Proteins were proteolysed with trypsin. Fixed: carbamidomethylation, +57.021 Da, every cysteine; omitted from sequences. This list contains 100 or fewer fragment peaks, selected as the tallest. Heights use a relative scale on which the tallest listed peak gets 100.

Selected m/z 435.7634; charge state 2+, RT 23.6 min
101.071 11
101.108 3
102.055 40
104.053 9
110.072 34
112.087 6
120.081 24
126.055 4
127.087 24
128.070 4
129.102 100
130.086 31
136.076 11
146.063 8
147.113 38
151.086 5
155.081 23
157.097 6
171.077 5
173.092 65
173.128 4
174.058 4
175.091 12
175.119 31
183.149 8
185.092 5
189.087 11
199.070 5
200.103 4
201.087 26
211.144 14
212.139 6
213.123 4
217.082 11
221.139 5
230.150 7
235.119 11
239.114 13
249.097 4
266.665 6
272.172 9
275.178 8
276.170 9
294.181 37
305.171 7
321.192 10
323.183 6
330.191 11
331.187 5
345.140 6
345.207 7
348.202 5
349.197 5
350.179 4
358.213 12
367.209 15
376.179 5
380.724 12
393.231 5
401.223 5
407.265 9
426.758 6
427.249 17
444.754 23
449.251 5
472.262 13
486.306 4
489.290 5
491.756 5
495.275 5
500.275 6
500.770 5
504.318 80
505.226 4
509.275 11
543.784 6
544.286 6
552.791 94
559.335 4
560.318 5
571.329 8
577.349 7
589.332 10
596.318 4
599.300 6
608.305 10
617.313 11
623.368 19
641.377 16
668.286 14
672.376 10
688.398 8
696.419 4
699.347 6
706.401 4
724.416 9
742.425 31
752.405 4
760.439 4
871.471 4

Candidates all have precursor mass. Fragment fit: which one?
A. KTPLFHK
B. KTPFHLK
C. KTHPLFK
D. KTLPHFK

C.

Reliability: almost certain
Assignments: 147.113 y1; 294.181 y2; 407.265 y3; 504.318 y4; 641.377 y5; 321.192 y5(2+); 742.425 y6; 230.150 b2; 367.209 b3; 577.349 b5; 724.416 b6; 129.102 y1-18; 130.086 y1-17; 276.170 y2-18; 486.306 y4-18; 212.139 b2-18; 213.123 b2-17; 349.197 b3-18; 350.179 b3-17; 559.335 b5-18; 560.318 b5-17; 706.401 b6-18; 101.108 a1; 696.419 a6; 426.758 prec-18(2+); 427.249 prec-17(2+); 348.202 int. HPL; 358.213 int. PLF; 449.251 int. THPL; 495.275 int. HPLF; 110.072 immonium H; 120.081 immonium F